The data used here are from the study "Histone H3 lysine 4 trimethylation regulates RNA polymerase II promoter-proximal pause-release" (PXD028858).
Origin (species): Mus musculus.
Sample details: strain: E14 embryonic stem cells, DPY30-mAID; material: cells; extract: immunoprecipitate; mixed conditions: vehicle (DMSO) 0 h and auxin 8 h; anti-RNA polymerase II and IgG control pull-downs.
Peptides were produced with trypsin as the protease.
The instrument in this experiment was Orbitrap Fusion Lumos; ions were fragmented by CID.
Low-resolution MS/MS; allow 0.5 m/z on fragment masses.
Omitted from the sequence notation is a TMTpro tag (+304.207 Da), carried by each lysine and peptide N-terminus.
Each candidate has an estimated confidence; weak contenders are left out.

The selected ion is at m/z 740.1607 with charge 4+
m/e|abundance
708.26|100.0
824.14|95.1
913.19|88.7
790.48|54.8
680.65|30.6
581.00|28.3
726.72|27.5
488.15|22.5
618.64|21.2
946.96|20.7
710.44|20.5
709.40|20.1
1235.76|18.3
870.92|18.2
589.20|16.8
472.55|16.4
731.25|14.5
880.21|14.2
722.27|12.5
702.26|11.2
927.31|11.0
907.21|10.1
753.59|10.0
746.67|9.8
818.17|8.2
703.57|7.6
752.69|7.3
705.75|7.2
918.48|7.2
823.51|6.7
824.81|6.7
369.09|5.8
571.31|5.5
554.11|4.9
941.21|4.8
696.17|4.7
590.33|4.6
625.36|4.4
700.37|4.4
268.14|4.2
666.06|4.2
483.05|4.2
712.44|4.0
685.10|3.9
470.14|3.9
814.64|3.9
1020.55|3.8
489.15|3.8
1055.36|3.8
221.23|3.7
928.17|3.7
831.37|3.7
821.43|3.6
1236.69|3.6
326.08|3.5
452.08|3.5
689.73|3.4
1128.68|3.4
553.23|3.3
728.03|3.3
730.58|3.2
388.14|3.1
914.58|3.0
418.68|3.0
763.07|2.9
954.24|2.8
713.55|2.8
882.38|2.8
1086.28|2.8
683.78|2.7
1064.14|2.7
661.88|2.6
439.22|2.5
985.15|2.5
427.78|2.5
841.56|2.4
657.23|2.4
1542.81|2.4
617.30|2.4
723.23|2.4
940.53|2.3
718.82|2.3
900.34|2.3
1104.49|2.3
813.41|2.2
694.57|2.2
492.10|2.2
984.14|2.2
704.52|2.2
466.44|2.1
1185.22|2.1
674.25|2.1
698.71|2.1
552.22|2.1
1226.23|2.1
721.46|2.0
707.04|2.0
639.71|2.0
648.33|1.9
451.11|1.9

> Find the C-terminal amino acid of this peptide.
Threonine [T].

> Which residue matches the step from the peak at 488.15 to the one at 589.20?
Here the gap is 101.05, a match for threonine (T) with its residue mass of 101.05.

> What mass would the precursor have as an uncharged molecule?
The value is 2956.614 Da, the product of (m/z − 1.00728) and 4.

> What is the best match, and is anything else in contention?
TFTVTEKPEVIDASELTPAVTT (0.99)

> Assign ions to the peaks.
708.26 b7^2; 488.15 y5; 1235.76 b17^2; 870.92 b10^2; 589.20 y6; 702.26 y7; 927.31 b11^2; 753.59 b4; 571.31 y6-H2O; 590.33 y6 M+1; 470.14 y5-H2O; 1020.55 b13^2; 489.15 y5 M+1; 831.37 y8; 1128.68 b15^2; 553.23 b2; 1064.14 b14^2; 985.15 b12^2; 1542.81 y15; 900.34 y9-H2O; 1104.49 y11; 813.41 y8-H2O; 1185.22 b16^2

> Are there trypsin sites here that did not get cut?
There are none.

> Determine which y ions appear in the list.
y5, y6, y7, y8, y11 and y15.